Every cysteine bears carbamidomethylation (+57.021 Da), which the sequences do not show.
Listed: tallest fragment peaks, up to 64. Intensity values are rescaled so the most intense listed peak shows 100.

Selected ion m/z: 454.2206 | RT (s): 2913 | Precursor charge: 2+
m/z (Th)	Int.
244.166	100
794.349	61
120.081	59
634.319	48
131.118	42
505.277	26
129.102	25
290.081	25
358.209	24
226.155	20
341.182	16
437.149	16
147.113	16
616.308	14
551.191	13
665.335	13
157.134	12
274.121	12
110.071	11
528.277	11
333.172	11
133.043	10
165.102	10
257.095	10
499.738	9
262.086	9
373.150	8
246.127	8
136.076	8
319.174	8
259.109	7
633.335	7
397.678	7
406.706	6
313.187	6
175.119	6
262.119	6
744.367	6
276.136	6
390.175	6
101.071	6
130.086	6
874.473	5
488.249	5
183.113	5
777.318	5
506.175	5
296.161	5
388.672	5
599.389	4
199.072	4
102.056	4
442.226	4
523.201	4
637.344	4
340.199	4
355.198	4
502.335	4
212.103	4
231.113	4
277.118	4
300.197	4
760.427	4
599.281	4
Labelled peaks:
| m/z | ion |
|---|---|
| 147.11 | y_1 |
| 244.17 | y_2 |
| 358.21 | y_3 |
| 505.28 | y_4 |
| 634.32 | y_5 |
| 794.35 | y_6 |
| 397.68 | y_6++ |
| 274.12 | b_2 |
| 129.10 | y_1-H2O |
| 130.09 | y_1-NH3 |
| 226.16 | y_2-H2O |
| 340.20 | y_3-H2O |
| 341.18 | y_3-NH3 |
| 488.25 | y_4-NH3 |
| 616.31 | y_5-H2O |
| 777.32 | y_6-NH3 |
| 388.67 | y_6-H2O++ |
| 246.13 | a_2 |
| 212.10 | internal NP |
| 259.11 | internal EF-H2O |
| 262.09 | internal CE-CO |
| 262.12 | internal FN |
| 277.12 | internal EF |
| 290.08 | internal CE |
| 437.15 | internal CEF |
| 551.19 | internal CEFN |
| 102.06 | immonium E |
| 120.08 | immonium F |
| 133.04 | immonium C(cam) |
Best candidate: LCEFNPK
Reliability: very high, 99%
Not ruled out: n/a
Calculated mass: 906.4269 Da
Error: -0.3 ppm
Backbone bonds with an ion: 6 of 6
Source protein: Clathrin light chain (DPMN_021210, A0A9D4NMH8)
Position in protein: 190-196
Neutral mass: 906.427 Da
Stretches of unproven order: none
Likely interfering peptide: RLEEHFADTDPNKLK, charge 4, m/z 453.99; its peaks: y_4 502.34, b_4 528.28, y_5 599.39, b_5 665.34

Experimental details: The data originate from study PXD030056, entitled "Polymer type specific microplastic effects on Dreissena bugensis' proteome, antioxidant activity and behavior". The sample originates from Dreissena rostriformis bugensis. Experimental condition: material: digestive gland. Enzyme: trypsin. Spectrometer: Q Exactive HF-X.